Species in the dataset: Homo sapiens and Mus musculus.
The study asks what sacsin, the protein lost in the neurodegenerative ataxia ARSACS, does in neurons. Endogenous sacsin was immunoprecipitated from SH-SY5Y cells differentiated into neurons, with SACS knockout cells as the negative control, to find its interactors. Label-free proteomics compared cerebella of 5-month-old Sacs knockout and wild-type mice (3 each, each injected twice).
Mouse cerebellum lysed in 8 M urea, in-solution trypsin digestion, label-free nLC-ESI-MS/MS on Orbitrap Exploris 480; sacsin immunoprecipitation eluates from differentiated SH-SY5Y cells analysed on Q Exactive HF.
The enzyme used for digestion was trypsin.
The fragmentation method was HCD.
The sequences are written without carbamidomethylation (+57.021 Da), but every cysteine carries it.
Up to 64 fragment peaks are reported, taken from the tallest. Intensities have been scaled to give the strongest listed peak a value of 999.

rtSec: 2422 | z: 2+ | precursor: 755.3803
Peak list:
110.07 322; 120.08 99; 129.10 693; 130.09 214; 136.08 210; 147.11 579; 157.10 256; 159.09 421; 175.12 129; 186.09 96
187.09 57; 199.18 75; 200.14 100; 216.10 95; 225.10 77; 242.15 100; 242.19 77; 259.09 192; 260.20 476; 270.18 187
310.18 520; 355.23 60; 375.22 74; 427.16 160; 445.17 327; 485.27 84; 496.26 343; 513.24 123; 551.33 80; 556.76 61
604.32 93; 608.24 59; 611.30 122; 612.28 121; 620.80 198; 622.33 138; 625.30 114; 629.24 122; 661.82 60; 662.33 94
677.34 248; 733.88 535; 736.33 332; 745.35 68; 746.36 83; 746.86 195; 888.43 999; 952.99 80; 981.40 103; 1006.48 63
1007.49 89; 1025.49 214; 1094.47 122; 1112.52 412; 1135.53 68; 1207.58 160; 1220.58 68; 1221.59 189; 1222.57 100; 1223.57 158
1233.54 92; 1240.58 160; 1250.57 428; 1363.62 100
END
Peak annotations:
* 147.11 = y1
* 260.20 = y2
* 375.22 = y3
* 662.33 = y6
* 888.43 = y8
* 1025.49 = y9
* 513.24 = y9++
* 1112.52 = y10
* 556.76 = y10++
* 1240.58 = y11
* 620.80 = y11++
* 677.34 = y12++
* 157.10 = b1
* 270.18 = b2
* 485.27 = b4
* 622.33 = b5
* 1006.48 = b9
* 1135.53 = b10
* 1250.57 = b11
* 130.09 = y1-NH3
* 1007.49 = y9-H2O
* 1222.57 = y11-H2O
* 1223.57 = y11-NH3
* 612.28 = y11-NH3++
* 604.32 = b5-H2O
* 1233.54 = b11-NH3
* 129.10 = a1
* 242.19 = a2
* 746.36 = precursor-H2O++
* 746.86 = precursor-NH3++
* 216.10 = int(QS)
* 225.10 = int(SH)
* 242.15 = int(IQ)
* 629.24 = int(PESAED)
* 110.07 = Imm-H
Putative peptide: (+43.01)-LIQSHPESAEDLK
Estimated confidence: 85%
Could also be: anything else (prob. 15%)
Chemical formula: C64H104N18O24 | Error: -0.7 ppm | Matched intensity: 60% | Bond coverage: 10 of 12 | Organism: Mus musculus | Precursor neutral mass: 1508.746 Da | Order taken from the database: P6-E7, S8-A9